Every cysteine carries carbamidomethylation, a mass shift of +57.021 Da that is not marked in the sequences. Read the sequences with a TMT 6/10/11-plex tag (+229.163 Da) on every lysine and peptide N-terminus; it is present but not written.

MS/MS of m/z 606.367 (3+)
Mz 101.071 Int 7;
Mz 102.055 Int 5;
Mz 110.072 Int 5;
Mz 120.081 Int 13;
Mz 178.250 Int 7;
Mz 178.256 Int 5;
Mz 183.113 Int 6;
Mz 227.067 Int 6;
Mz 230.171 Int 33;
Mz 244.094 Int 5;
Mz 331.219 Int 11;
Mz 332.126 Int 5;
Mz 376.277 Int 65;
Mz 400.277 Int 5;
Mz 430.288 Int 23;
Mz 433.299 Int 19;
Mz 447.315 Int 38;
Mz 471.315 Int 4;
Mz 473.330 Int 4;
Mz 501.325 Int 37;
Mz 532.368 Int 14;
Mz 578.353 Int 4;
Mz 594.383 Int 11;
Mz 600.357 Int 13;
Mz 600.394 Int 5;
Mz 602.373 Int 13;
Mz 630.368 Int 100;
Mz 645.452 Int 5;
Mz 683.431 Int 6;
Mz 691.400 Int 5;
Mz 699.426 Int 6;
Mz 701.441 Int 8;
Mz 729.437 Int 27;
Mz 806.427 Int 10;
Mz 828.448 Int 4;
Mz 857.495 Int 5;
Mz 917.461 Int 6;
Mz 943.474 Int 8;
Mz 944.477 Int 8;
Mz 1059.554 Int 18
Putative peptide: IGAEVSTGDILVGK
Confidence: 0.99
Alternatives: none found
Calculated monoisotopic mass: 1816.0712 Da
Explained intensity: 32%
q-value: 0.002
Taxon: Desulfitobacterium hafniense
Observed mass: 1816.079 Da
Stretches of unproven order: I1-G2, S6-D9
Annotated peaks:
y1+ +K 376.277
y2+ +G 433.299
y3+ +V 532.368
y4+ +L 645.452
b2+ +IG 400.277
b3+ +A 471.315
b4+ +E 600.357
b5+ +V 699.426
b9+ 1059.554
imm(E) 102.055
whole tag 230.171

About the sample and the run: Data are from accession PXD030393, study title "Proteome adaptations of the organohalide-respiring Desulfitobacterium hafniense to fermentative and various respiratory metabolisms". Derived from Desulfitobacterium hafniense DCB-2. The sample: strain: DCB-2; material: cells; extract: OFF-Gel peptide fraction; fraction: 02. Digestion enzyme: trypsin. Fragmentation was carried out by HCD, with Orbitrap Fusion Lumos as the instrument.